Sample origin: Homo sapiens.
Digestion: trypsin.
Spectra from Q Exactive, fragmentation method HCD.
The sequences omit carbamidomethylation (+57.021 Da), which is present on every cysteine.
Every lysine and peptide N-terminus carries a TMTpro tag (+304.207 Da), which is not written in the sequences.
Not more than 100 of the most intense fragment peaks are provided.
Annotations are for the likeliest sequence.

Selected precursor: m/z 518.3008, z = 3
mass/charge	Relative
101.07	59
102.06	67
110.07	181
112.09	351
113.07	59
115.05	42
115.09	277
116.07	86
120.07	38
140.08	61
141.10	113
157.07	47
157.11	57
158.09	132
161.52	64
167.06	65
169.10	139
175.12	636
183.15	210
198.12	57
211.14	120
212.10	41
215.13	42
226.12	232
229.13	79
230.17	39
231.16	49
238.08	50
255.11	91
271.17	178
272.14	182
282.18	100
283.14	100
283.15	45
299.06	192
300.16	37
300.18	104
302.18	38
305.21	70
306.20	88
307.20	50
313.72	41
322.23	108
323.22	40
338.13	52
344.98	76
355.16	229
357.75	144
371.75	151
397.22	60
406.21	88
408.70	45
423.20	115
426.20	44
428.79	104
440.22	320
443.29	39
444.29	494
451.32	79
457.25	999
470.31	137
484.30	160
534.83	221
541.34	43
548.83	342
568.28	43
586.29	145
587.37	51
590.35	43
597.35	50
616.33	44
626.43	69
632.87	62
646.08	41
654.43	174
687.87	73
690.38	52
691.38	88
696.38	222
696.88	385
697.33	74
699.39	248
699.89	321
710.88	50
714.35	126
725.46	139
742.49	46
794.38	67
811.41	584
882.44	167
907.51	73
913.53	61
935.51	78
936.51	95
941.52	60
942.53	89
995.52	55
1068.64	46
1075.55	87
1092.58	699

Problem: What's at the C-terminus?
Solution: R = arginine.

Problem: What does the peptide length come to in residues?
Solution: The peptide has 11 residues.

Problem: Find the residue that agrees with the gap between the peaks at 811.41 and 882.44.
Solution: Between the peaks lies a gap of 71.03, matching alanine (A), for which the residue mass is 71.04.

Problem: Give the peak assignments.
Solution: 101.07 [immonium Q]; 102.06 [immonium E]; 112.09 [immonium R-NH3]; 141.10 [int(AP-CO)]; 157.11 [y1-H2O]; 158.09 [y1-NH3]; 169.10 [int(AP)]; 175.12 [y1]; 183.15 [int(PL-CO)]; 198.12 [int(PQ-CO)]; 211.14 [int(PL)]; 226.12 [int(PQ)]; 229.13 [y4^2]; 231.16 [b1^2]; 271.17 [b2-NH3^2]; 272.14 [y2-NH3]; 282.18 [int(PLA)]; 283.14 [int(PAN)]; 305.21 [cleaved tag]; 355.16 [int(PQE)]; 371.75 [b4^2]; 406.21 [y7^2]; 426.20 [int(APQE)]; 440.22 [y4-NH3]; 457.25 [y4]; 484.30 [b6^2]; 541.34 [b2-NH3]; 548.83 [b7^2]; 568.28 [y5-H2O]; 586.29 [y5]; 597.35 [b8^2]; 632.87 [b9^2]; 654.43 [b3-NH3]; 697.33 [y6-NH3]; 714.35 [y6]; 725.46 [b4-NH3]; 742.49 [b4]; 794.38 [y7-NH3]; 811.41 [y7]; 882.44 [y8]; 995.52 [y9]; 1075.55 [y10-NH3]; 1092.58 [y10]

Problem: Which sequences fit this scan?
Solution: RPLAPQEPANR
Confidence: very high, 99%
Close rivals: n/a

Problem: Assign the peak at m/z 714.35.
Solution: The signal at m/z 714.35 is annotated y6: the last 6 residues (QEPANR), charge 1+.

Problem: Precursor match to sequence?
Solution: m/z (calc) = 518.3008; error = 0.0 ppm.

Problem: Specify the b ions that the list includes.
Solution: b1, b4, b6, b7, b8 and b9.